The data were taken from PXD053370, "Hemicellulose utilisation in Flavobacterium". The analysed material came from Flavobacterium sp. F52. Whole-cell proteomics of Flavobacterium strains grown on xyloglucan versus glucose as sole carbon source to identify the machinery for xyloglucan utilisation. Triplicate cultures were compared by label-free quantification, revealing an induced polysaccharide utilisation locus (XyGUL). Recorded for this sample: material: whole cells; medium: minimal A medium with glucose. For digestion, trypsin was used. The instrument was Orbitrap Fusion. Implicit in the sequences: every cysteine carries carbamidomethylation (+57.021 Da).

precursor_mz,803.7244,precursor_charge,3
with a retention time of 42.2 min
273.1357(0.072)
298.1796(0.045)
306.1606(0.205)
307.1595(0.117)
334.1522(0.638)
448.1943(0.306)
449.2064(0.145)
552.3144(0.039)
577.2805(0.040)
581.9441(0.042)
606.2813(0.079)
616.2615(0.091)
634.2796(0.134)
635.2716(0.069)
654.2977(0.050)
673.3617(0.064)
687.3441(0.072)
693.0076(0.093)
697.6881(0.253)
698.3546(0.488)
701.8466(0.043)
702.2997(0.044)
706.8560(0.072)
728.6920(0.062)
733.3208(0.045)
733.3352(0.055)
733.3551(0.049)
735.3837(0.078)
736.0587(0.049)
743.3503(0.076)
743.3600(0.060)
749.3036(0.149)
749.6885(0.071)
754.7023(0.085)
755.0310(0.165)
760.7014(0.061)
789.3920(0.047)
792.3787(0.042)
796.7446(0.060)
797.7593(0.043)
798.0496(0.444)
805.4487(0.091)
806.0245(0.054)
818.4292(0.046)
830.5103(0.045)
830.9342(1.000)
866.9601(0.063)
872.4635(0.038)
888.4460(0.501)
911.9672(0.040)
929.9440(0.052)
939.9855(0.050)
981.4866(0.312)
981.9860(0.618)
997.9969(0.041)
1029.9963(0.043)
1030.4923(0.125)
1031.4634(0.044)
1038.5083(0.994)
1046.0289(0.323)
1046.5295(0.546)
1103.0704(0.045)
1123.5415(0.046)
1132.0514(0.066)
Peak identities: y15^2 at 830.9342, y16^2 at 888.4460, y17^2 at 981.4866, y18^2 at 1038.5083, y19^3 at 754.7023, b2 at 334.1522, b3 at 448.1943, b4 at 634.2796, b5 at 749.3036, y12-NH3^2 at 673.3617, y18-NH3^2 at 1029.9963, b4-H2O at 616.2615, b17-NH3^2 at 1031.4634, a2 at 306.1606, a4 at 606.2813, precursor-NH3^3 at 798.0496, y19^3+i at 755.0310, y17^2+i at 981.9860
Suggested sequence: FWNWDPSNDRDFTGLQVLAK - 0.90
Modifications: none | Monoisotopic mass: 2408.1549 Da | Explained intensity: 59% | Backbone bonds with an ion: 5 of 19 | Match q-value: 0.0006 | Stretches of unproven order: P6-K20